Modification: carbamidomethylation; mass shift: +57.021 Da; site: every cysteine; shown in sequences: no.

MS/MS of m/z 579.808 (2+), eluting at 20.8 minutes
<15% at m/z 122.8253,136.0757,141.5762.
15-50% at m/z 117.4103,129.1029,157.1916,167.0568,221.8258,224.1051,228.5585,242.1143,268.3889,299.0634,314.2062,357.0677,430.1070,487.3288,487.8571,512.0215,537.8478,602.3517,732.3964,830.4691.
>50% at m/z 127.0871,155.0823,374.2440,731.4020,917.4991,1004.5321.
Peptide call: GPSSVEDIK[+27.9949]AK (likely, 80%); alternatively GPSSVEDIKAK[+27.9949] (long shot, 10%)
Organism: Homo sapiens
Annotated peaks for the leading candidate: 374.2440 y3; 487.3288 y4; 602.3517 y5; 731.4020 y6; 830.4691 y7; 917.4991 y8; 1004.5321 y9; 155.0823 b2; 242.1143 b3; 129.1029 y1-H2O; 224.1051 b3-H2O; 127.0871 a2

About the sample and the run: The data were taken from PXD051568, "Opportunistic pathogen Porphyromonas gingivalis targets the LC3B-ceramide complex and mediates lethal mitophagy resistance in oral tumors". Organisms in this study: Porphyromonas gingivalis and Homo sapiens. Coomassie- or silver-stained gel bands from lysates or immunoprecipitates were reduced, alkylated and digested in-gel with trypsin. Peptides were run on nanoLC C18 (50 cm, 60 min gradient) with an Orbitrap Fusion Lumos, DDA, HCD. Experimental condition: extract: in-gel tryptic digest. Protease used: trypsin. MS2 spectra: HCD, acquired on Orbitrap Fusion Lumos.